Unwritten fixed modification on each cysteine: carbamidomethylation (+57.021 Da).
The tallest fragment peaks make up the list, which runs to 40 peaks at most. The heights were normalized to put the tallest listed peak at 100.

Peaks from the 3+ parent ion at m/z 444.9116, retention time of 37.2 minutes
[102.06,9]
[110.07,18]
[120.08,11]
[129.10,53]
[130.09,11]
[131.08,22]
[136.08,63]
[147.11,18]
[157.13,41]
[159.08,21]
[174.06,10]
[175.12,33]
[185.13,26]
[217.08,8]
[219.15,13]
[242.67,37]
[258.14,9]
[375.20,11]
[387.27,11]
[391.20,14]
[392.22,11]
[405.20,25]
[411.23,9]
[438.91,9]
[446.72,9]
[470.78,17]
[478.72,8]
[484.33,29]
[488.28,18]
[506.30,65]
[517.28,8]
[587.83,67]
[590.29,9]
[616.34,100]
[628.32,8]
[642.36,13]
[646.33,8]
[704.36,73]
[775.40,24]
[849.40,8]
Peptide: TGYAYRHPLVR 99%
Monoisotopic mass: 1331.7099 Da
Precursor error: +2.3 ppm
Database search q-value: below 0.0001
From protein: Gamma-adducin (Add3, Q9QYB5)
Taxon: Mus musculus
Precursor neutral mass: 1331.713 Da
Residues the ladder does not order: Y5-H7, L9-V10
Fragment annotation: 175.12: y1; 387.27: y3; 484.33: y4; 242.67: y4 2+; 470.78: y7 2+; 506.30: y8 2+; 587.83: y9 2+; 392.22: y9 3+; 616.34: y10 2+; 411.23: y10 3+; 159.08: b2; 849.40: b7; 131.08: a2; 438.91: precursor-H2O 3+; 110.07: Imm-H; 136.08: Imm-Y

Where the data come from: Sample: Mus musculus. The protease used was trypsin. Measured on Q Exactive HF-X (HCD).